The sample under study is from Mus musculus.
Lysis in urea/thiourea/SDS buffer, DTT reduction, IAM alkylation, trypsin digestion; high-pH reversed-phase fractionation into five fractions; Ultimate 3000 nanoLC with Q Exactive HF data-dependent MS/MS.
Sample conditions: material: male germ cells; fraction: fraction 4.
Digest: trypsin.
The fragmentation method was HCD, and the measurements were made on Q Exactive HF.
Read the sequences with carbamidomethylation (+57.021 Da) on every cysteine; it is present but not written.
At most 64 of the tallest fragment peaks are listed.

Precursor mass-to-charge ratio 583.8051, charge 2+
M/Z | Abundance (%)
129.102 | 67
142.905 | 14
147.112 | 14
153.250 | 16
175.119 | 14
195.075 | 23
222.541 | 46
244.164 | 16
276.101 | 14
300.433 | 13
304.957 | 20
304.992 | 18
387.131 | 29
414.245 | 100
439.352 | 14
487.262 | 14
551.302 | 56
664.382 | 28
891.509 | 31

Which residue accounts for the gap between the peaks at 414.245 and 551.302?
Peak-to-peak difference 137.057; matches histidine (H), residue mass 137.059.

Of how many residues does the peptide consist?
Its length is 10 residues.

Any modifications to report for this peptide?
Yes, record oxidation on M2.

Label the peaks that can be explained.
175.12 (y1 +R) | 414.25 (y4 +PAA) | 551.30 (y5 +H) | 664.38 (y6 +L) | 891.51 (y8 +QV) | 276.10 (b2 +QM[+15.9949]) | 387.13 (b3-NH3)

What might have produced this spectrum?
QM[+15.9949]QVLHPAAR (almost certain)